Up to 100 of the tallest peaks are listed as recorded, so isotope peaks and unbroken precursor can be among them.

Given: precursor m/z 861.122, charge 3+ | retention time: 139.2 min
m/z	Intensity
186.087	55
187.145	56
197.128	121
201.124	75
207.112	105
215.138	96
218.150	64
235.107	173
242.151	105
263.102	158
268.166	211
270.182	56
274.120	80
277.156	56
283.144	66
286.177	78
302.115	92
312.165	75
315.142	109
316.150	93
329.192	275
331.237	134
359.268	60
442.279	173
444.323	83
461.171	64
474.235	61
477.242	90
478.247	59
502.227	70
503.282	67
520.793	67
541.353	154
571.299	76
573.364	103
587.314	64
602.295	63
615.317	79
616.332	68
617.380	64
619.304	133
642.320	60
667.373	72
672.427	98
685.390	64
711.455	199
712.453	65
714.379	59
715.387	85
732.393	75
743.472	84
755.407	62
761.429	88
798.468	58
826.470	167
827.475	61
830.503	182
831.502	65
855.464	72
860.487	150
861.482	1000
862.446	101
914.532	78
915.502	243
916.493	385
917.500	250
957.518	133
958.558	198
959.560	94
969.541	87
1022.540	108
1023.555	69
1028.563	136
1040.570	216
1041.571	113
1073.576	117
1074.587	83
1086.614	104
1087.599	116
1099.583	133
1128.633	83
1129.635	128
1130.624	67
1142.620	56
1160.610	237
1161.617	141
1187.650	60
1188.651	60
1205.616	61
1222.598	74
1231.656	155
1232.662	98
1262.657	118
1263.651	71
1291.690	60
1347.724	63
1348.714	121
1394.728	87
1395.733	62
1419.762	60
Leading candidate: LTALTGGALGNAFYASDGASAVEIALK
Confidence in the match: firm
Mods: none; Molecular formula: C115H185N29O38; Theoretical neutral mass: 2580.3435 Da; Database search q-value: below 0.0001; From protein: Adenosylmethionine-8-amino-7-oxononanoate aminotransferase (bioA, Q1LS76); Protein positions: 129-155; Organism: Cupriavidus metallidurans; Stretches of unproven order: L1-T2, L4-A8, G10-N11, G18-A19, A25-K27
Ions assigned:
* 331.237 = y3
* 444.323 = y4
* 573.364 = y5
* 672.427 = y6
* 743.472 = y7
* 830.503 = y8
* 958.558 = y10
* 1073.576 = y11
* 1160.610 = y12
* 1231.656 = y13
* 616.332 = y13(2+)
* 1394.728 = y14
* 215.138 = b2
* 286.177 = b3
* 685.390 = b8
* 798.468 = b9
* 969.541 = b11
* 1040.570 = b12
* 1187.650 = b13
* 1142.620 = y12-18
* 197.128 = b2-18
* 268.166 = b3-18
* 667.373 = b8-18
* 187.145 = a2
* 855.464 = precursor-17(3+)
* 186.087 = int(GGA)
* 242.151 = int(GAL)
* 831.502 = y8 M+1
* 959.560 = y10 M+1
* 1041.571 = b12 M+1
* 1074.587 = y11 M+1
* 1161.617 = y12 M+1
* 1188.651 = b13 M+1
* 1232.662 = y13 M+1
* 1395.733 = y14 M+1
Likely co-fragmented peptide: YIDQVIGGTNC[Carbamidomethyl]VYAAMNGLVLPGR, 3+, precursor 861.10. Ions: b2 277.156, y3 329.192, y4 442.279, y7 711.455, b6 732.393

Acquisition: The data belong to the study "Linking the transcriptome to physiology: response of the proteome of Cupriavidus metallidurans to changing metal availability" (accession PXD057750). The specimen is from Cupriavidus metallidurans CH34. Sample details: medium: Tris-buffered mineral salt medium with sodium gluconate. The digesting enzyme was trypsin. MS/MS on Orbitrap Exploris 480, fragmentation by HCD.